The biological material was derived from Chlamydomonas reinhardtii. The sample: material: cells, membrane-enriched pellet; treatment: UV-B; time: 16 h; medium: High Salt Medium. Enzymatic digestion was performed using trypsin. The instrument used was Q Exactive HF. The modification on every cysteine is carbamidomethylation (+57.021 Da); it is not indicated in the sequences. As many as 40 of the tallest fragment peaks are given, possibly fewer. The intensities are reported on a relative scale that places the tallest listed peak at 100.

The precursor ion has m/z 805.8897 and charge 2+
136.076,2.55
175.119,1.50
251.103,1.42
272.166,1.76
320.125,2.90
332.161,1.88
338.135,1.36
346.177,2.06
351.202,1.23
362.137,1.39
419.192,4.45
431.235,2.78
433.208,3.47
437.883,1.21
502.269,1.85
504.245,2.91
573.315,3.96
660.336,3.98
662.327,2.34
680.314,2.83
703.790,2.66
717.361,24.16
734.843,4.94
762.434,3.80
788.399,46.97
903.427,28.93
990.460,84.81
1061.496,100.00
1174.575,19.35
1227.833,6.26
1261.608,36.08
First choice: VSYSLASDAGSAAGGAAR 0.99
Modifications: none
Formula: C66H107N21O26
Calculated mass: 1609.7696 Da
Mass error: -3.0 ppm
Backbone bonds with an ion: 12 of 17
Observed mass: 1609.765 Da
Order taken from the database: V1-Y3, G14-A17
Explained peaks: 1061.496 (y13) | 990.460 (y12) | 788.399 (y10) | 1261.608 (y15) | 903.427 (y11) | 717.361 (y9) | 1174.575 (y14) | 419.192 (b4-H2O) | 660.336 (y8) | 573.315 (y7) | 320.125 (int. SYS-H2O) | 431.235 (y5) | 136.076 (immonium Y) | 332.161 (b3-H2O) | 502.269 (y6) | 175.119 (y1) | 251.103 (int. SY) | 338.135 (int. SYS)